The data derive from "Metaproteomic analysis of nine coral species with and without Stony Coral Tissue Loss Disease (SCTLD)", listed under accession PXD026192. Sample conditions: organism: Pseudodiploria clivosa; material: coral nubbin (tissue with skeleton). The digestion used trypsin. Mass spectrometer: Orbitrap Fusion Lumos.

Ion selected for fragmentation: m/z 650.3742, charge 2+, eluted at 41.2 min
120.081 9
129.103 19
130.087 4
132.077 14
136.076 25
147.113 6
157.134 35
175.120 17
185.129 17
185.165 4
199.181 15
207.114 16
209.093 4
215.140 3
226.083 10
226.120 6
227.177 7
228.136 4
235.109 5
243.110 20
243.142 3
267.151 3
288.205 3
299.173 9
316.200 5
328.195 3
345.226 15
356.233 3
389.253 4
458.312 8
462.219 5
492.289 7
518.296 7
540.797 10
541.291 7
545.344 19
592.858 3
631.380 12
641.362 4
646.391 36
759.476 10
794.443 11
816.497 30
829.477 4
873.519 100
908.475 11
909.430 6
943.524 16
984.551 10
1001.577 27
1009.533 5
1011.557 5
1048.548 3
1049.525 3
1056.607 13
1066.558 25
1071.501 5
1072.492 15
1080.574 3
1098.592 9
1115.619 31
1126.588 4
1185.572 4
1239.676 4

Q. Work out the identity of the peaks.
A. y1 +R at 175.120; y2 +L at 288.205; y3 +G at 345.226; y4 +I at 458.312; y5 +S at 545.344; y6 +T at 646.391; y7 +L at 759.476; y8 +G at 816.497; y9 +G at 873.519; y10 +Q at 1001.577; y11 +N at 1115.619; b2 +AI at 185.129; b3 +N at 299.173; y10-NH3 at 984.551; y10-H2O++ at 492.289; y11-NH3 at 1098.592; a2 at 157.134; int. LT at 215.140; int. IN at 228.136; int. NQ at 243.110

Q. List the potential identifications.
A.
1. AINQGGLTSIGLR: confident